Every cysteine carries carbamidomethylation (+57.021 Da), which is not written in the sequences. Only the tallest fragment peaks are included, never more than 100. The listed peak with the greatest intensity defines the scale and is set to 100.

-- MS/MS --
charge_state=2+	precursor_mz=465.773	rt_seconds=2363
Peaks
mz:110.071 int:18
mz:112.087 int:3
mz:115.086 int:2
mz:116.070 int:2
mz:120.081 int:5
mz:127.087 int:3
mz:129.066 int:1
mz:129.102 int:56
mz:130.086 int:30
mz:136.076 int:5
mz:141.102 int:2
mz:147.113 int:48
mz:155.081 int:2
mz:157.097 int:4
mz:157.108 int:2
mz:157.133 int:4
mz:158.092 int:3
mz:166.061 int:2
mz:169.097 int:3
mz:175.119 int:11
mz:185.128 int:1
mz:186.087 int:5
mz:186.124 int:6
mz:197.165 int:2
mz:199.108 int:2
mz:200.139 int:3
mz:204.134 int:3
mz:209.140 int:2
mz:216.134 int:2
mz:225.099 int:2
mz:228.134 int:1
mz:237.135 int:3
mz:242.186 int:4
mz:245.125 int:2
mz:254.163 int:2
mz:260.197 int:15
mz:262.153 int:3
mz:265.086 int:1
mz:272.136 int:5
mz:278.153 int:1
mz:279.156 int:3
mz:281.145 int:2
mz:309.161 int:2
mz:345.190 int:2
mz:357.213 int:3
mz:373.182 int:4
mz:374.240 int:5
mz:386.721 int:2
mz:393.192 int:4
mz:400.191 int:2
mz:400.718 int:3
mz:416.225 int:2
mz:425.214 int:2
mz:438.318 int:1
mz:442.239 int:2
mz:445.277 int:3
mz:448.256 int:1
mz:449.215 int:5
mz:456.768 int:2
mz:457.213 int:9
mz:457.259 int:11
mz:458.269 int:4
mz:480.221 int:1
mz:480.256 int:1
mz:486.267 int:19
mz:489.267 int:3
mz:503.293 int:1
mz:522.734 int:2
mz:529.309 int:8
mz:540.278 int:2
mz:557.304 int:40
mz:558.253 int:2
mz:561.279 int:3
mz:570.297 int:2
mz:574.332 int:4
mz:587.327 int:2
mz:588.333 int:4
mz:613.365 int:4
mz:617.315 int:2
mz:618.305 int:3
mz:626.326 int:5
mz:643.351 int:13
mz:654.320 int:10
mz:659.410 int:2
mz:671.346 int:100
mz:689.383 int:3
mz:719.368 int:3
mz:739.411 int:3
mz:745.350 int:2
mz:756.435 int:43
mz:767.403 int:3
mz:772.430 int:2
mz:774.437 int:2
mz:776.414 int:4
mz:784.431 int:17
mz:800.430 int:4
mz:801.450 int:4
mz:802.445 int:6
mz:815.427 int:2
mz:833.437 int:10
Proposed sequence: RDTLANLK
Estimated probability: 99%
Elemental formula: C39H71N13O13; Intensity explained: 69%; Measured neutral mass: 929.531 Da; Order not shown by the fragments: none
Interpreted peaks: 671.346 is b6 | 129.102 is y1-H2O | 147.113 is y1 | 756.435 is a7 | 557.304 is b5 | 130.086 is y1-NH3 | 486.267 is b4 | 784.431 is b7 | 260.197 is y2 | 643.351 is a6 | 457.259 is parent-NH3++ | 654.320 is b6-NH3 | 529.309 is a5 | 374.240 is y3 | 272.136 is b2 | 186.087 is internal-AN | 373.182 is b3 | 242.186 is y2-H2O | 458.269 is a4 | 157.133 is internal-LA-CO | 200.139 is internal-NL-CO | 767.403 is b7-NH3 | 357.213 is y3-NH3 | 279.156 is b5++ | 112.087 is imm R-NH3 | 445.277 is y4 | 158.092 is internal-AN-CO | 345.190 is a3 | 540.278 is b5-NH3 | 456.768 is parent-H2O++ | 774.437 is y7 | 659.410 is y6 | 185.128 is internal-LA | 228.134 is internal-NL

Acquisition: The protein sample was treated with trypsin for digestion. Spectra were acquired by HCD fragmentation; the instrument was Orbitrap Exploris 480.